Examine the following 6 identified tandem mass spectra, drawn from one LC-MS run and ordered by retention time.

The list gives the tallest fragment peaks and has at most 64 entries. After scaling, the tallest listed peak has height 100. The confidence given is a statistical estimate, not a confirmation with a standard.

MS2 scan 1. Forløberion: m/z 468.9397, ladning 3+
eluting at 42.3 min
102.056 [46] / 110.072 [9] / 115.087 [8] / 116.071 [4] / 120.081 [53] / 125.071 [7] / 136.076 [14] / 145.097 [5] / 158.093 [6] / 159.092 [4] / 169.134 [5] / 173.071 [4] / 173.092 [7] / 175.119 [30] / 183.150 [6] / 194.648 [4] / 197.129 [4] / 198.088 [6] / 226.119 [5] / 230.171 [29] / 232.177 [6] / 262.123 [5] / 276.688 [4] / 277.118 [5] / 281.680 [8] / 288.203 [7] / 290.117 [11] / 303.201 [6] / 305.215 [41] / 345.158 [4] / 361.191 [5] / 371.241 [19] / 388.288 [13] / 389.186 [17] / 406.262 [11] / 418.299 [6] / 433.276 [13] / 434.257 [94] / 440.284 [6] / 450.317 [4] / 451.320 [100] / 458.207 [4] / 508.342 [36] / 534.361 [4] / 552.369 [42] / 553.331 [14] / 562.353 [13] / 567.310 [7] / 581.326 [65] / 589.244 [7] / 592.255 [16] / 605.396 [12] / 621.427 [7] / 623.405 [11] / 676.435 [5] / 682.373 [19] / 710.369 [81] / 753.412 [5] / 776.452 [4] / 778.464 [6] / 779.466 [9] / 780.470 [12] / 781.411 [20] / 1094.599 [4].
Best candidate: (tmtpro)-EFEAATK(tmtpro) picked at isotope +1 (prob. 99%)
Intensity explained: 62%
Cleavages seen: 6 of 6
Precursor neutral mass: 1403.797 Da (M+1 peak)
Peak annotations:
102.056 [46] = imm. E / 110.072 [9] = none / 115.087 [8] = none / 116.071 [4] = none / 120.081 [53] = imm. F / 125.071 [7] = none / 136.076 [14] = none / 145.097 [5] = internal AT-CO / 158.093 [6] = none / 159.092 [4] = none / 169.134 [5] = none / 173.071 [4] = none / 173.092 [7] = internal AT / 175.119 [30] = none / 183.150 [6] = none / 194.648 [4] = none / 197.129 [4] = none / 198.088 [6] = none / 226.119 [5] = none / 230.171 [29] = none / 232.177 [6] = none / 262.123 [5] = none / 276.688 [4] = y2++ / 277.118 [5] = internal FE / 281.680 [8] = none / 288.203 [7] = none / 290.117 [11] = none / 303.201 [6] = y3-H2O++ / 305.215 [41] = intact tag / 345.158 [4] = none / 361.191 [5] = none / 371.241 [19] = none / 388.288 [13] = none / 389.186 [17] = none / 406.262 [11] = a1 / 418.299 [6] = none / 433.276 [13] = none / 434.257 [94] = b1 / 440.284 [6] = none / 450.317 [4] = none / 451.320 [100] = y1 / 458.207 [4] = none / 508.342 [36] = none / 534.361 [4] = y2-H2O / 552.369 [42] = y2 / 553.331 [14] = a2 / 562.353 [13] = none / 567.310 [7] = none / 581.326 [65] = b2 / 589.244 [7] = none / 592.255 [16] = none / 605.396 [12] = y3-H2O / 621.427 [7] = none / 623.405 [11] = y3 / 676.435 [5] = y4-H2O / 682.373 [19] = a3 / 710.369 [81] = b3 / 753.412 [5] = a4 / 776.452 [4] = none / 778.464 [6] = none / 779.466 [9] = none / 780.470 [12] = none / 781.411 [20] = b4 / 1094.599 [4] = none.

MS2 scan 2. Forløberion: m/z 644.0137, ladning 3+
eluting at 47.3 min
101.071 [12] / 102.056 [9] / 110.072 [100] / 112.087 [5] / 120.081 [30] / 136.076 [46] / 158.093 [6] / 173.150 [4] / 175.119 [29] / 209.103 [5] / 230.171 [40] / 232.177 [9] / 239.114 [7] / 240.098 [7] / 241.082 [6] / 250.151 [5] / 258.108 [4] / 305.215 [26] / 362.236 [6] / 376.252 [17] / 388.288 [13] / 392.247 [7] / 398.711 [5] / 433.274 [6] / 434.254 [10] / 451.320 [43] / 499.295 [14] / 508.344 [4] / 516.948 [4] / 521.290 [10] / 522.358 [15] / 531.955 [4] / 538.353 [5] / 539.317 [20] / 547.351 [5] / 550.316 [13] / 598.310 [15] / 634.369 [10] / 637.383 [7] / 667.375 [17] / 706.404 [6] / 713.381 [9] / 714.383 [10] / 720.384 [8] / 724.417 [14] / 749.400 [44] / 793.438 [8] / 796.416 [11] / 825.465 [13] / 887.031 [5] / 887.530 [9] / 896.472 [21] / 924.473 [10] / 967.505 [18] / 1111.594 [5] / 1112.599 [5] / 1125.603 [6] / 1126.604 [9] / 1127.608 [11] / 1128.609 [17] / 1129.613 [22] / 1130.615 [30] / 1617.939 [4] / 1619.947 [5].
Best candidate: (tmtpro)-SELDFAHTSDAK(tmtpro) picked at isotope +1 (prob. 99%)
Intensity explained: 42%
Cleavages seen: 11 of 11
Precursor neutral mass: 1929.019 Da (M+1 peak)
Peak annotations:
101.071 [12] = none / 102.056 [9] = imm. E / 110.072 [100] = imm. H / 112.087 [5] = none / 120.081 [30] = imm. F / 136.076 [46] = none / 158.093 [6] = none / 173.150 [4] = none / 175.119 [29] = none / 209.103 [5] = none / 230.171 [40] = none / 232.177 [9] = none / 239.114 [7] = none / 240.098 [7] = none / 241.082 [6] = none / 250.151 [5] = none / 258.108 [4] = none / 305.215 [26] = intact tag / 362.236 [6] = none / 376.252 [17] = none / 388.288 [13] = none / 392.247 [7] = b1 / 398.711 [5] = none / 433.274 [6] = none / 434.254 [10] = none / 451.320 [43] = y1 / 499.295 [14] = none / 508.344 [4] = none / 516.948 [4] = none / 521.290 [10] = b2 / 522.358 [15] = y2 / 531.955 [4] = none / 538.353 [5] = none / 539.317 [20] = none / 547.351 [5] = none / 550.316 [13] = none / 598.310 [15] = none / 634.369 [10] = b3 / 637.383 [7] = y3 / 667.375 [17] = none / 706.404 [6] = y4-H2O / 713.381 [9] = none / 714.383 [10] = none / 720.384 [8] = none / 724.417 [14] = y4 / 749.400 [44] = b4 / 793.438 [8] = none / 796.416 [11] = none / 825.465 [13] = y5 / 887.031 [5] = none / 887.530 [9] = none / 896.472 [21] = b5 / 924.473 [10] = none / 967.505 [18] = b6 / 1111.594 [5] = none / 1112.599 [5] = none / 1125.603 [6] = none / 1126.604 [9] = none / 1127.608 [11] = none / 1128.609 [17] = none / 1129.613 [22] = none / 1130.615 [30] = none / 1617.939 [4] = none / 1619.947 [5] = none.

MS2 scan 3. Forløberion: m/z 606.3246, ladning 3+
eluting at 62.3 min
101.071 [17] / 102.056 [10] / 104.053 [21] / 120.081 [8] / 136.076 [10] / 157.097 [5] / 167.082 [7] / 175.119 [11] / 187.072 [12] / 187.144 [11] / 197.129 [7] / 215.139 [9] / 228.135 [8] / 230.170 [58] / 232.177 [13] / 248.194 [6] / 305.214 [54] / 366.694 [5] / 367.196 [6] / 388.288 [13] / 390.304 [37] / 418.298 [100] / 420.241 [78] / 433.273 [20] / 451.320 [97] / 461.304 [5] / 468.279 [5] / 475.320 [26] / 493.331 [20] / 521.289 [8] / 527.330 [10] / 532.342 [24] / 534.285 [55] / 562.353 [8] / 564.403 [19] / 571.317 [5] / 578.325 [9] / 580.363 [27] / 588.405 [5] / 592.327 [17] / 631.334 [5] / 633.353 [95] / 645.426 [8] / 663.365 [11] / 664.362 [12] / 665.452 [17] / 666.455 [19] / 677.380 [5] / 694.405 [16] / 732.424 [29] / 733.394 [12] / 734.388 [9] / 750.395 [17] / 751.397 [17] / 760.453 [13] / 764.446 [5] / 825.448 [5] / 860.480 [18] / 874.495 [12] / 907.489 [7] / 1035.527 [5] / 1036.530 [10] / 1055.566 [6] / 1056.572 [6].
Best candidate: (tmtpro)-DNVVQMMNEK(tmtpro) picked at isotope +1 (prob. 99%)
Intensity explained: 44%
Cleavages seen: 9 of 9
Precursor neutral mass: 1815.952 Da (M+1 peak)
Peak annotations:
101.071 [17] = imm. Q / 102.056 [10] = imm. E / 104.053 [21] = imm. M / 120.081 [8] = none / 136.076 [10] = none / 157.097 [5] = none / 167.082 [7] = none / 175.119 [11] = none / 187.072 [12] = none / 187.144 [11] = none / 197.129 [7] = none / 215.139 [9] = none / 228.135 [8] = none / 230.170 [58] = none / 232.177 [13] = none / 248.194 [6] = none / 305.214 [54] = intact tag / 366.694 [5] = none / 367.196 [6] = none / 388.288 [13] = none / 390.304 [37] = none / 418.298 [100] = none / 420.241 [78] = b1 / 433.273 [20] = none / 451.320 [97] = y1 / 461.304 [5] = none / 468.279 [5] = none / 475.320 [26] = none / 493.331 [20] = none / 521.289 [8] = none / 527.330 [10] = none / 532.342 [24] = none / 534.285 [55] = b2 / 562.353 [8] = y2-H2O / 564.403 [19] = none / 571.317 [5] = none / 578.325 [9] = none / 580.363 [27] = y2 / 588.405 [5] = none / 592.327 [17] = none / 631.334 [5] = none / 633.353 [95] = b3 / 645.426 [8] = none / 663.365 [11] = none / 664.362 [12] = none / 665.452 [17] = none / 666.455 [19] = none / 677.380 [5] = y3-NH3 / 694.405 [16] = y3 / 732.424 [29] = b4 / 733.394 [12] = none / 734.388 [9] = none / 750.395 [17] = none / 751.397 [17] = none / 760.453 [13] = none / 764.446 [5] = none / 825.448 [5] = y4 / 860.480 [18] = b5 / 874.495 [12] = none / 907.489 [7] = none / 1035.527 [5] = none / 1036.530 [10] = none / 1055.566 [6] = none / 1056.572 [6] = none.

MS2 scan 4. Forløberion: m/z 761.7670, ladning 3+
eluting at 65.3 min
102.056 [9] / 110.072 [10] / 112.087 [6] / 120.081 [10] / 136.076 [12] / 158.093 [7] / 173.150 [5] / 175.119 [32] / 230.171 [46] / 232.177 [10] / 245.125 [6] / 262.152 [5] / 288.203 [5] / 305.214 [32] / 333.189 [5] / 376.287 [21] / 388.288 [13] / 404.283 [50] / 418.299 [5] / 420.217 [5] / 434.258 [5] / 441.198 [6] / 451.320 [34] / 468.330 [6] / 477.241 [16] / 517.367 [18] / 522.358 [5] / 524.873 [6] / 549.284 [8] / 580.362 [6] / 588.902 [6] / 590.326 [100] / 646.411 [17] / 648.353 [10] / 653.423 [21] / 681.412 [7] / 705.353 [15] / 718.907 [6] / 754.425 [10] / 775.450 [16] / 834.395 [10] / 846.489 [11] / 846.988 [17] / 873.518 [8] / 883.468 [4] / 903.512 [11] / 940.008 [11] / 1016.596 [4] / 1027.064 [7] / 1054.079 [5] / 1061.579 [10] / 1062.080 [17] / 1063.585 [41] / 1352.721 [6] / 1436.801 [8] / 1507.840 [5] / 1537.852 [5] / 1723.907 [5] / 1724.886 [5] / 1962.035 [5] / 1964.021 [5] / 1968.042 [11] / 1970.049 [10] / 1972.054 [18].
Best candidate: (tmtpro)-VLEEAGLK(tmtpro)EDIGSASR picked at isotope +1 (prob. 99%)
Intensity explained: 54%
Cleavages seen: 15 of 15
Precursor neutral mass: 2282.279 Da (M+1 peak)
Peak annotations:
102.056 [9] = imm. E / 110.072 [10] = none / 112.087 [6] = imm. R-NH3 / 120.081 [10] = none / 136.076 [12] = none / 158.093 [7] = y1-NH3 / 173.150 [5] = none / 175.119 [32] = y1 / 230.171 [46] = none / 232.177 [10] = none / 245.125 [6] = y2-NH3 / 262.152 [5] = y2 / 288.203 [5] = none / 305.214 [32] = intact tag / 333.189 [5] = y3 / 376.287 [21] = a1 / 388.288 [13] = none / 404.283 [50] = b1 / 418.299 [5] = none / 420.217 [5] = y4 / 434.258 [5] = none / 441.198 [6] = none / 451.320 [34] = none / 468.330 [6] = none / 477.241 [16] = y5 / 517.367 [18] = b2 / 522.358 [5] = none / 524.873 [6] = none / 549.284 [8] = none / 580.362 [6] = none / 588.902 [6] = none / 590.326 [100] = y6 / 646.411 [17] = b3 / 648.353 [10] = none / 653.423 [21] = none / 681.412 [7] = none / 705.353 [15] = y7 / 718.907 [6] = y11++ / 754.425 [10] = y12++ / 775.450 [16] = b4 / 834.395 [10] = y8 / 846.489 [11] = b5 / 846.988 [17] = b10++ / 873.518 [8] = none / 883.468 [4] = y14++ / 903.512 [11] = b6 / 940.008 [11] = y15++ / 1016.596 [4] = b7 / 1027.064 [7] = none / 1054.079 [5] = none / 1061.579 [10] = none / 1062.080 [17] = none / 1063.585 [41] = none / 1352.721 [6] = none / 1436.801 [8] = y11 / 1507.840 [5] = y12 / 1537.852 [5] = none / 1723.907 [5] = none / 1724.886 [5] = none / 1962.035 [5] = none / 1964.021 [5] = none / 1968.042 [11] = none / 1970.049 [10] = none / 1972.054 [18] = none.

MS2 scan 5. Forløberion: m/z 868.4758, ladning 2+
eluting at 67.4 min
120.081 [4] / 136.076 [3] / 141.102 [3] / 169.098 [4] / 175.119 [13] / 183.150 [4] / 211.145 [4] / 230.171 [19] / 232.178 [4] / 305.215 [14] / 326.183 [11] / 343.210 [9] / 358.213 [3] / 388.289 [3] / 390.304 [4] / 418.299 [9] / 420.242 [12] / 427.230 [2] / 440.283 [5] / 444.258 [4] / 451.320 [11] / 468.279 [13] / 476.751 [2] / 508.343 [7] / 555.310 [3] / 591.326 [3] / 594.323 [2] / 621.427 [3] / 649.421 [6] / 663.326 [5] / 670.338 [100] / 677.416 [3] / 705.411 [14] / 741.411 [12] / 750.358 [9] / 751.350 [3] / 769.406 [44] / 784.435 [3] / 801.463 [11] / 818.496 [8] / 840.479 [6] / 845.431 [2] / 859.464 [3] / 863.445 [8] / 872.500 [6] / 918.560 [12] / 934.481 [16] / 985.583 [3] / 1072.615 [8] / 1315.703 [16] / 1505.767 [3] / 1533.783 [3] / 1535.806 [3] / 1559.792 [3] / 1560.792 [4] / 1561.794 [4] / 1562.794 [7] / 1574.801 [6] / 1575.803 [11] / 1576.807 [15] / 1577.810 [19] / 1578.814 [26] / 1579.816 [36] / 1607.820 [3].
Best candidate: (tmtpro)-DNESLAPIFTPAR picked at isotope +1 (prob. 99%)
Intensity explained: 27%
Cleavages seen: 9 of 12
Precursor neutral mass: 1734.937 Da (M+1 peak)
Peak annotations:
120.081 [4] = imm. F / 136.076 [3] = none / 141.102 [3] = none / 169.098 [4] = none / 175.119 [13] = y1 / 183.150 [4] = none / 211.145 [4] = none / 230.171 [19] = none / 232.178 [4] = none / 305.215 [14] = intact tag / 326.183 [11] = y3-NH3 / 343.210 [9] = y3 / 358.213 [3] = internal PIF / 388.289 [3] = none / 390.304 [4] = none / 418.299 [9] = none / 420.242 [12] = b1 / 427.230 [2] = y4-NH3 / 440.283 [5] = none / 444.258 [4] = y4 / 451.320 [11] = none / 468.279 [13] = none / 476.751 [2] = none / 508.343 [7] = none / 555.310 [3] = none / 591.326 [3] = y5 / 594.323 [2] = none / 621.427 [3] = none / 649.421 [6] = none / 663.326 [5] = b3 / 670.338 [100] = none / 677.416 [3] = none / 705.411 [14] = none / 741.411 [12] = none / 750.358 [9] = b4 / 751.350 [3] = none / 769.406 [44] = none / 784.435 [3] = y7-NH3 / 801.463 [11] = y7 / 818.496 [8] = none / 840.479 [6] = none / 845.431 [2] = b5-H2O / 859.464 [3] = precursor-NH3++ / 863.445 [8] = b5 / 872.500 [6] = y8 / 918.560 [12] = none / 934.481 [16] = b6 / 985.583 [3] = y9 / 1072.615 [8] = y10 / 1315.703 [16] = y12 / 1505.767 [3] = none / 1533.783 [3] = none / 1535.806 [3] = none / 1559.792 [3] = none / 1560.792 [4] = none / 1561.794 [4] = none / 1562.794 [7] = none / 1574.801 [6] = none / 1575.803 [11] = none / 1576.807 [15] = none / 1577.810 [19] = none / 1578.814 [26] = none / 1579.816 [36] = none / 1607.820 [3] = none.

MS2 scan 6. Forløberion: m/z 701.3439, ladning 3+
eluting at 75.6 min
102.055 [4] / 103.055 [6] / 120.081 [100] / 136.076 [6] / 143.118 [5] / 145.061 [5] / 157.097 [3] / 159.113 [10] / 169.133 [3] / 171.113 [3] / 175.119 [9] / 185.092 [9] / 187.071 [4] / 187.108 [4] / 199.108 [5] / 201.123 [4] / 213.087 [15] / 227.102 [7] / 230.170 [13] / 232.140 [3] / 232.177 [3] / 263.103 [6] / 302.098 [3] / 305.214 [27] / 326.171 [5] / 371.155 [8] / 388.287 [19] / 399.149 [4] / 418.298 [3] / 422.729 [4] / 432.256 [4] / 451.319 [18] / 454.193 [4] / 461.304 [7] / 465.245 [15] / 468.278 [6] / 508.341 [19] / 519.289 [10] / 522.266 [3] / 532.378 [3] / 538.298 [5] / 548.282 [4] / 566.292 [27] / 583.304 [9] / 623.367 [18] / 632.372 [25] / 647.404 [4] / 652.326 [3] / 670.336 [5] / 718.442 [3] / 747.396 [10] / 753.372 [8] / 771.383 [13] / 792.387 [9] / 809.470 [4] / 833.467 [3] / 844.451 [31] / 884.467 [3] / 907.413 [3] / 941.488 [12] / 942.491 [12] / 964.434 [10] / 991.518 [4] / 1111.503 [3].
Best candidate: (tmtpro)-C(cam)TPEN(deam)GFFPDLSTVGR (prob. 99%)
Intensity explained: 59%
Cleavages seen: 13 of 15
Precursor neutral mass: 2101.010 Da
Peak annotations:
102.055 [4] = imm. E / 103.055 [6] = none / 120.081 [100] = imm. F / 136.076 [6] = none / 143.118 [5] = none / 145.061 [5] = none / 157.097 [3] = internal VG / 159.113 [10] = none / 169.133 [3] = none / 171.113 [3] = internal TP-CO / 175.119 [9] = y1 / 185.092 [9] = internal PD-CO / 187.071 [4] = none / 187.108 [4] = none / 199.108 [5] = internal TP / 201.123 [4] = internal LS / 213.087 [15] = internal PD / 227.102 [7] = internal PE / 230.170 [13] = none / 232.140 [3] = y2 / 232.177 [3] = none / 263.103 [6] = none / 302.098 [3] = internal EN(deam)G / 305.214 [27] = intact tag / 326.171 [5] = internal PDL / 371.155 [8] = none / 388.287 [19] = none / 399.149 [4] = internal PEN(deam)G / 418.298 [3] = none / 422.729 [4] = y8++ / 432.256 [4] = y4 / 451.319 [18] = none / 454.193 [4] = none / 461.304 [7] = none / 465.245 [15] = b1 / 468.278 [6] = none / 508.341 [19] = none / 519.289 [10] = y5 / 522.266 [3] = none / 532.378 [3] = none / 538.298 [5] = a2 / 548.282 [4] = b2-H2O / 566.292 [27] = b2 / 583.304 [9] = none / 623.367 [18] = none / 632.372 [25] = y6 / 647.404 [4] = none / 652.326 [3] = none / 670.336 [5] = none / 718.442 [3] = none / 747.396 [10] = y7 / 753.372 [8] = none / 771.383 [13] = none / 792.387 [9] = b4 / 809.470 [4] = none / 833.467 [3] = none / 844.451 [31] = y8 / 884.467 [3] = none / 907.413 [3] = b5 / 941.488 [12] = none / 942.491 [12] = none / 964.434 [10] = b6 / 991.518 [4] = y9 / 1111.503 [3] = b7.

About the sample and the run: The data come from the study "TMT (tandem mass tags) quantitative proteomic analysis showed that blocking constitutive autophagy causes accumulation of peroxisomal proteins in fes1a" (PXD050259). The sample material stems from Arabidopsis thaliana. The study asks how autophagy contributes to acquired thermotolerance in Arabidopsis lacking the HSP70 co-chaperone FES1a. atg7 and atg7 fes1a seedlings were heat-acclimated, exposed to lethal heat stress and allowed to recover for 24 h, with unstressed seedlings as controls, in three biological replicates. Proteomes were compared by TMT quantitative proteomics. Recorded for this sample: material: seedlings; medium: MS solid medium. The proteins had been digested by trypsin. Peptides were fragmented with HCD and the spectra were recorded on Q Exactive HF.